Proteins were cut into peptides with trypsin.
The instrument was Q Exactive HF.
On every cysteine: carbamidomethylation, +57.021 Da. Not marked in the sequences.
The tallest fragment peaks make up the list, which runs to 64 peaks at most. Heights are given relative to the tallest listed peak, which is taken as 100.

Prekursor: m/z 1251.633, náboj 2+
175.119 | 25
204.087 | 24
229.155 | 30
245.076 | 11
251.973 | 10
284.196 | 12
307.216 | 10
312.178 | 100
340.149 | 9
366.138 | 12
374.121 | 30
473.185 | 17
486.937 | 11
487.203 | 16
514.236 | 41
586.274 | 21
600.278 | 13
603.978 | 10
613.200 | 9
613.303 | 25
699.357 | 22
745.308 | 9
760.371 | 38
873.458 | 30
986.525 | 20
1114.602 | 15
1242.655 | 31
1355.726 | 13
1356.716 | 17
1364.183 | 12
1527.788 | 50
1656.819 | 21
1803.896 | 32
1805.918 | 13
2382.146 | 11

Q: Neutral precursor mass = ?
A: Neutral mass = 2 × (m/z − 1.00728) = 2501.251 Da.

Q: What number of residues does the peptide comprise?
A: Residues: 21.

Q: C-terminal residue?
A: Arginine, R.

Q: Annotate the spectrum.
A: {"175.119": "y1", "245.076": "internal-DE", "312.178": "y2", "374.121": "internal-DEE", "473.185": "internal-DEEV", "487.203": "internal-LDEE", "514.236": "y4", "600.278": "b5", "613.303": "y5", "699.357": "b6", "760.371": "y6", "873.458": "y7", "986.525": "y8", "1114.602": "y9", "1242.655": "y10", "1355.726": "y11", "1527.788": "y13", "1656.819": "y14", "1803.896": "y15"}

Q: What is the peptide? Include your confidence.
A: {"ILDEEVFEGDIQQLLFVSDHR": "almost certain"}